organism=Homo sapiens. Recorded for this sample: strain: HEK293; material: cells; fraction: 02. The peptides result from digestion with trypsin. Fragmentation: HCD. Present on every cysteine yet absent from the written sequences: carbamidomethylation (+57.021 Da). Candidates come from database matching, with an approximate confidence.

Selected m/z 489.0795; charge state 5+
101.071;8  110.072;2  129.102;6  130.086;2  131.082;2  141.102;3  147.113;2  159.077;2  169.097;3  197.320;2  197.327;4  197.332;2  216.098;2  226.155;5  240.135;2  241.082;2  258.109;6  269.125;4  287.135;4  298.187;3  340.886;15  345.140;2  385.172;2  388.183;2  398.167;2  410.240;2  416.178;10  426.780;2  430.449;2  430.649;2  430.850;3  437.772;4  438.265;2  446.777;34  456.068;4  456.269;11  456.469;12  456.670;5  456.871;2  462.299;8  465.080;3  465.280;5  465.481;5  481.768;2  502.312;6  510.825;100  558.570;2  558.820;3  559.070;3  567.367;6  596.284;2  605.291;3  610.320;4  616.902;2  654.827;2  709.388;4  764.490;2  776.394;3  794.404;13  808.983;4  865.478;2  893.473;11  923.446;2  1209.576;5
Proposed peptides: {"ASQEPSPKPGTEVIPAAPRKPRK": "90%"}
Molecular formula: C107H181N33O32 | Monoisotopic mass: 2440.3550 Da | Precursor mass error: +2.5 ppm | Bonds covered: 10 of 22 | Species: Homo sapiens | Measured neutral mass: 2440.361 Da
Peak identities:
Imm-Q 101.07
y1-H2O 129.10
y1-NH3 130.09
a2 131.08
int PA-CO 141.10
y1 147.11
b2 159.08
int PA 169.10
int SQ 216.10
int PK 226.16
int PAA 240.14
int QE 258.11
b3-H2O 269.13
b3 287.14
y9+++ 340.89
int SQE 345.14
int PGTE 385.17
a4 388.18
b4-H2O 398.17
int PSPK 410.24
b4 416.18
y7++ 426.78
y8++ 462.30
y9-NH3++ 502.31
y9++ 510.83
y10++ 567.37
b12-H2O++ 596.28
b12++ 605.29
int PKPGTE 610.32
y11++ 616.90
b13++ 654.83
y6-NH3 764.49
y15++ 808.98
b12 1209.58